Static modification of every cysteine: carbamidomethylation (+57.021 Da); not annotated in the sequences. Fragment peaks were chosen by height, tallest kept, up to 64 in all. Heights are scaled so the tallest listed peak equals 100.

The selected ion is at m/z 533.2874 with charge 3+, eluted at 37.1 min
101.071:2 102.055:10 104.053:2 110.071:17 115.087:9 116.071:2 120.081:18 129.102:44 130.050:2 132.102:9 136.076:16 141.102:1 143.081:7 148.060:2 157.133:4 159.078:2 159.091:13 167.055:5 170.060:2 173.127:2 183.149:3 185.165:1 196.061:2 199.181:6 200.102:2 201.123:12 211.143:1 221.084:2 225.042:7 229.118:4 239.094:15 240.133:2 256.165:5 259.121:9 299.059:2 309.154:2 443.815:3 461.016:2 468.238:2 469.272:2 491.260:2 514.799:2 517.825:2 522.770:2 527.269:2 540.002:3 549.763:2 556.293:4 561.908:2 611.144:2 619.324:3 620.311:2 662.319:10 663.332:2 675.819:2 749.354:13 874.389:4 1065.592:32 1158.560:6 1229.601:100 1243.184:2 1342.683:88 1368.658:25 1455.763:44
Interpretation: AAIIAQRPDNPREF (90%)
Modified residues: none | Molecular formula: C70H112N22O21 | Calculated monoisotopic mass: 1596.8372 Da | Precursor error: +2.0 ppm | Bonds covered: 5 of 13 | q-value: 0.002 | Source protein: Drebrin (Dbn1, Q9QXS6) | Taxon: Mus musculus | Precursor neutral mass: 1596.840 Da | Order not fixed by the main ion series: Q6-D9, N10-F14
Ion assignments: 101.071 -> imm. Q, 102.055 -> imm. E, 115.087 -> a2+, 120.081 -> imm. F, 143.081 -> b2+, 200.102 -> int(AQ), 256.165 -> b3+, 662.319 -> y5+, 663.332 -> y11-NH3++, 1158.560 -> y9+, 1229.601 -> y10+, 1342.683 -> y11+, 1455.763 -> y12+

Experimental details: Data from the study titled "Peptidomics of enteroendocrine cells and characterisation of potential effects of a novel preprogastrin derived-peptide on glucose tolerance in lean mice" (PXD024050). Sample origin: Mus musculus. Digestion: none; peptides measured without protease treatment. MS instrument: Q Exactive.